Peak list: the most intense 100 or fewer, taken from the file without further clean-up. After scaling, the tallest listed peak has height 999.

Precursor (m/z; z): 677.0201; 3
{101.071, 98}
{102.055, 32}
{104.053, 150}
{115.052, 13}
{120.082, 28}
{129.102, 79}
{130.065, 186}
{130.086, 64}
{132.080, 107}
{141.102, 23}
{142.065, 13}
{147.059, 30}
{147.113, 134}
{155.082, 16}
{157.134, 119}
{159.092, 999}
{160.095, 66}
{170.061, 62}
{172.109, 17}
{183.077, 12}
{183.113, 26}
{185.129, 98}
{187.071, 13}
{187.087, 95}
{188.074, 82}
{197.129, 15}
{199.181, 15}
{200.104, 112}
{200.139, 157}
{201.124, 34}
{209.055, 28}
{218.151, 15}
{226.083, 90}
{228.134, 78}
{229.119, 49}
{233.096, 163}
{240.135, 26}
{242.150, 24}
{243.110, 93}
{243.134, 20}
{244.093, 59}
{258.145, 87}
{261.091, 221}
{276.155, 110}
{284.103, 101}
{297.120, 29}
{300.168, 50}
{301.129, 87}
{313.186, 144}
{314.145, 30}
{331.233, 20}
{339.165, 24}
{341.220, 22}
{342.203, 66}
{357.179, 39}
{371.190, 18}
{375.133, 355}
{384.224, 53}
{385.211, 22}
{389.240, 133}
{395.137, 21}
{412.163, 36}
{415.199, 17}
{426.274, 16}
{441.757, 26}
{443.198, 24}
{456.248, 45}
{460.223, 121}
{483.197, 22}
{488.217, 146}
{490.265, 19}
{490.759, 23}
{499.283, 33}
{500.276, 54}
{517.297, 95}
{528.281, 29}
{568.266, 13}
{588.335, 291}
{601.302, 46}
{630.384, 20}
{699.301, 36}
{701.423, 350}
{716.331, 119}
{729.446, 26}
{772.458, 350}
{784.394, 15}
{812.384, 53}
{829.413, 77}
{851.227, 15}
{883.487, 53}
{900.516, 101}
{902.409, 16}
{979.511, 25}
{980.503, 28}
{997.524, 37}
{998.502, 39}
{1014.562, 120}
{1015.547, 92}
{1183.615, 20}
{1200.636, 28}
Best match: MENILDLWNQALAQIEK
How sure: near certain, 99%
Mods: none
Chemical formula: C90H145N23O28S
Explained intensity: 82%
Backbone bonds with an ion: 15 of 16
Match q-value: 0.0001
Neutral mass: 2028.038 Da
Order not fixed by the main ion series: M1-E2
Fragment annotation:
101.07: Imm-Q
102.06: Imm-E
104.05: Imm-M
129.10: y1-H2O
130.09: y1-NH3
147.11: y1
157.13: internal AL-CO
159.09: Imm-W
160.10: Imm-W isotope
172.11: internal QA-CO
185.13: internal AL
200.10: internal QA
200.14: internal NI-CO
201.12: internal LD-CO
226.08: internal EN-H2O
228.13: internal NI
229.12: internal LD
233.10: a2
242.15: internal QI
243.11: internal NQ
243.13: internal IE
244.09: internal EN
258.15: y2-H2O
261.09: b2
276.16: y2
300.17: internal LW
301.13: internal WN
313.19: internal QAL
314.15: internal NQA
339.17: internal ENI-H2O
341.22: internal NIL
342.20: y6-H2O^2
357.18: internal ENI
371.19: internal QIE
375.13: b3
384.22: internal QALA
389.24: y3
415.20: internal DLW
426.27: internal LAQI
441.76: y8-H2O^2
456.25: internal NILD
460.22: a4
488.22: b4
499.28: y4-H2O
500.28: y4-NH3
517.30: y4
528.28: internal LDLW
588.34: y5
601.30: b5
699.30: b6-NH3
701.42: y6
716.33: b6
772.46: y7
812.38: b7-NH3
829.41: b7
883.49: y8-NH3
900.52: y8
997.52: y9-NH3
1014.56: y9
1183.62: y10-NH3
1200.64: y10

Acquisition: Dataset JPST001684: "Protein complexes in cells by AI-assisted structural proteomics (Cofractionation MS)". The material is from Bacillus subtilis subsp. subtilis str. 168. Sample conditions: strain: 168. The proteins were cleaved with trypsin. Mass spectrometer: Q Exactive.